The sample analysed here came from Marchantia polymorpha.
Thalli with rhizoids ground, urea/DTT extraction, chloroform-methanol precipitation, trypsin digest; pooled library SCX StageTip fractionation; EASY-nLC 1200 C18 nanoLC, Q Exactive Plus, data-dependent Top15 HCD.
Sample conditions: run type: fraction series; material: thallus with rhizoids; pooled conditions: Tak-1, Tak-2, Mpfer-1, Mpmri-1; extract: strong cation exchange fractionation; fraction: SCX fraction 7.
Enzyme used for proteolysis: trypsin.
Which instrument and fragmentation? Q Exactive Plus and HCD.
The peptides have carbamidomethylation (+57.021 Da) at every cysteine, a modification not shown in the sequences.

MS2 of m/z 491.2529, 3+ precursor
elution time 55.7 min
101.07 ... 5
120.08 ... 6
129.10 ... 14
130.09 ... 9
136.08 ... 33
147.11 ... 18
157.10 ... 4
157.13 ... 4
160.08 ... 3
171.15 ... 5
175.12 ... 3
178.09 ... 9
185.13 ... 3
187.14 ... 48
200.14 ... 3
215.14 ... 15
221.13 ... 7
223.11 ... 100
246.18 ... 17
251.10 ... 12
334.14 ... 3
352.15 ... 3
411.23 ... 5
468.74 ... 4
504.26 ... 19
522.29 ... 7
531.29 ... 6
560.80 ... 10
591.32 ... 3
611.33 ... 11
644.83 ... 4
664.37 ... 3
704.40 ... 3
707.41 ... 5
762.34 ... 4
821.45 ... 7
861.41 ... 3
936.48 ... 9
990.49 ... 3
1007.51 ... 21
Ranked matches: {"SYTLADNGKFEVK": "confident"}
Elemental formula: C66H102N16O22
Calculated monoisotopic mass: 1470.7355 Da
Bond coverage: 9 of 12
Source protein: Lipid-binding serum glycoprotein N-terminal domain-containing protein (AXG93_2374s1220, A0A176WK58)
Species: Marchantia polymorpha
What each peak is:
  120.08 imm. F
  129.10 y1-H2O
  130.09 y1-NH3
  136.08 imm. Y
  147.11 y1
  157.13 internal LA-CO
  185.13 internal LA
  187.14 internal TL-CO
  215.14 internal TL
  223.11 a2
  246.18 y2
  251.10 b2
  334.14 b3-H2O
  352.15 b3
  411.23 y7^2+
  468.74 y8^2+
  504.26 y9^2+
  522.29 y4
  560.80 y10^2+
  611.33 y11^2+
  707.41 y6
  821.45 y7
  936.48 y8
  990.49 y9-NH3
  1007.51 y9